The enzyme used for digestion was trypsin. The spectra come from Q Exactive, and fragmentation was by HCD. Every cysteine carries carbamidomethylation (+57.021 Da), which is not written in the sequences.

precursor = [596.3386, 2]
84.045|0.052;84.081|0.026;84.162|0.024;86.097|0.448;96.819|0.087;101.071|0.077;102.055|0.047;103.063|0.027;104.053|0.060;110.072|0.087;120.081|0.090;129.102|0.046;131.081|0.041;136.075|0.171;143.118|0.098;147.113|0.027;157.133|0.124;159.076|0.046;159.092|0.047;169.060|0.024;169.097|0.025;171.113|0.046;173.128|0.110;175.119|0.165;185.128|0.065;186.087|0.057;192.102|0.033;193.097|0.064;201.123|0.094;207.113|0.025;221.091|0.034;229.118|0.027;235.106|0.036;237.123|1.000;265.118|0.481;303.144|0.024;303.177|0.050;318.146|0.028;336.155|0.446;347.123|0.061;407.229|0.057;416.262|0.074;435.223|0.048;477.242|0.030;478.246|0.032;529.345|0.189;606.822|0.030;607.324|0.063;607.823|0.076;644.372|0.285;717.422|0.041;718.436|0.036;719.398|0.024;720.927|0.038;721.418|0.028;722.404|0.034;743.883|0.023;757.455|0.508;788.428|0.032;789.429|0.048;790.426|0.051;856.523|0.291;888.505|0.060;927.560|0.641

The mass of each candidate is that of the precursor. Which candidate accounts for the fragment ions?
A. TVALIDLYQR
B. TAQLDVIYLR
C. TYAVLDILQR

Result: C, TYAVLDILQR. b and y ions matched: 3 for A, 1 for B and 11 for C.

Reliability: confident, 99%
Labelled peaks: 84.045: Q-NH3 immonium; 86.097: L/I immonium; 101.071: Q immonium; 136.075: Y immonium; 143.118: int. AV-CO; 171.113: int. AV; 175.119: y1; 201.123: int. LD-CO; 207.113: int. YA-CO; 229.118: int. LD; 235.106: int. YA; 237.123: a2; 265.118: b2; 303.177: y2; 318.146: b3-H2O; 336.155: b3; 407.229: a4; 416.262: y3; 435.223: b4; 529.345: y4; 644.372: y5; 757.455: y6; 856.523: y7; 927.560: y8